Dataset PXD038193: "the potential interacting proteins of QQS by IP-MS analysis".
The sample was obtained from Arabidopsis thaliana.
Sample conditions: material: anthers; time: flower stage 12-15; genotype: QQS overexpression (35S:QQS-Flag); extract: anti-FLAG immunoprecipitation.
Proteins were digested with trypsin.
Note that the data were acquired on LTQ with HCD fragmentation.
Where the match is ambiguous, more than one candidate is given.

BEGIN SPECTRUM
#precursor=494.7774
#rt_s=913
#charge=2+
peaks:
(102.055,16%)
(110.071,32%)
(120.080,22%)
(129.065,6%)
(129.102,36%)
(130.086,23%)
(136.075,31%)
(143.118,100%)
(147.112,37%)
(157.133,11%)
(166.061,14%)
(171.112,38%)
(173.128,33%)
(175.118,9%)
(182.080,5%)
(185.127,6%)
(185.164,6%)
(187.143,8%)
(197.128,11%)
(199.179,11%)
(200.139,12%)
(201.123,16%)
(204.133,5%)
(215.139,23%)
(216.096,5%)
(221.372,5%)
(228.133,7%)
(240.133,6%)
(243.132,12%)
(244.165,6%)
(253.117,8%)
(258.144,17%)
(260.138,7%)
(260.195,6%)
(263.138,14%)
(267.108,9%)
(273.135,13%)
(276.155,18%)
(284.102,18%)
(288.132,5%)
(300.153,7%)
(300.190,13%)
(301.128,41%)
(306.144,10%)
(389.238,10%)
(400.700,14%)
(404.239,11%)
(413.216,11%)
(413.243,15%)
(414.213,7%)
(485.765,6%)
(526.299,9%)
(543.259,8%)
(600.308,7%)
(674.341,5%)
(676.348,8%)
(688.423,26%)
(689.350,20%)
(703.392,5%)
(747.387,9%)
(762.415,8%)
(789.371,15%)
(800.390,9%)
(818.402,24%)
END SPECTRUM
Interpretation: YHSLVIEK
ID confidence: 98%
Theoretical neutral mass: 987.5389 Da; Matched intensity: 36%; Bonds covered: 5 of 7; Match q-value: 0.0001; Observed mass: 987.540 Da
Assignments: 102.055 is immonium E | 110.071 is immonium H | 129.102 is y1-H2O | 130.086 is y1-NH3 | 136.075 is immonium Y | 147.112 is y1 | 258.144 is y2-H2O | 273.135 is a2 | 276.155 is y2 | 300.190 is internal SLV | 301.128 is b2 | 389.238 is y3 | 404.239 is y7-H2O^2 | 413.243 is y7^2 | 485.765 is prec-H2O^2 | 600.308 is b5 | 688.423 is y6